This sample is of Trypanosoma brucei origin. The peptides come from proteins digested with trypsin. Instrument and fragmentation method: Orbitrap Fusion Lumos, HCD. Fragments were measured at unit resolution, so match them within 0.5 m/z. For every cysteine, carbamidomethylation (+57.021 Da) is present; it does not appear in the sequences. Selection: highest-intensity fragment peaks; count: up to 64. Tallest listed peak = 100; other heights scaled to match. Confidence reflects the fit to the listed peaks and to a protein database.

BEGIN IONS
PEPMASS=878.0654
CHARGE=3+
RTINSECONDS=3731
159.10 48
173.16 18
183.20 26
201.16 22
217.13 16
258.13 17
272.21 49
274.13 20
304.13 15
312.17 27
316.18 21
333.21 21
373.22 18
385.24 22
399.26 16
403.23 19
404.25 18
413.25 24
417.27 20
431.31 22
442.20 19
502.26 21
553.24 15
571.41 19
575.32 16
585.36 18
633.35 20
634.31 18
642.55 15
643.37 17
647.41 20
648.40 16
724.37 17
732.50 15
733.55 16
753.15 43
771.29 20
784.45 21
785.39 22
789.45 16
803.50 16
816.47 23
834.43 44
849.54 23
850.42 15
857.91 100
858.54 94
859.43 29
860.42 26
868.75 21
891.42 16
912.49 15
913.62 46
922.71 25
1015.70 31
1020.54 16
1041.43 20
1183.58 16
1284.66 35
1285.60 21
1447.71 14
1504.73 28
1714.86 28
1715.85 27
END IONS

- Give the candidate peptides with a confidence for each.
  LSESWWEPLGYGWEQHNEEQK
Conf.: confident
Lower-ranked matches: none in contention

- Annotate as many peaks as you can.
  [(404.25, "y3"), (647.41, "y5"), (784.45, "y6"), (912.49, "y7"), (1041.43, "y8"), (1284.66, "y10"), (1447.71, "y11"), (724.37, "y11++"), (1504.73, "y12"), (753.15, "y12++"), (1714.86, "y14"), (857.91, "y14++"), (922.71, "y15++"), (1015.70, "y16++"), (201.16, "b2"), (417.27, "b4"), (789.45, "b6"), (913.62, "y15-H2O++"), (183.20, "b2-H2O"), (312.17, "b3-H2O"), (399.26, "b4-H2O"), (585.36, "b5-H2O"), (173.16, "a2"), (575.32, "a5"), (159.10, "immonium W"), (1285.60, "y10 iso1"), (1715.85, "y14 iso1")]

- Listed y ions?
  y3, y5, y6, y7, y8, y10, y11, y12, y14, y15 and y16.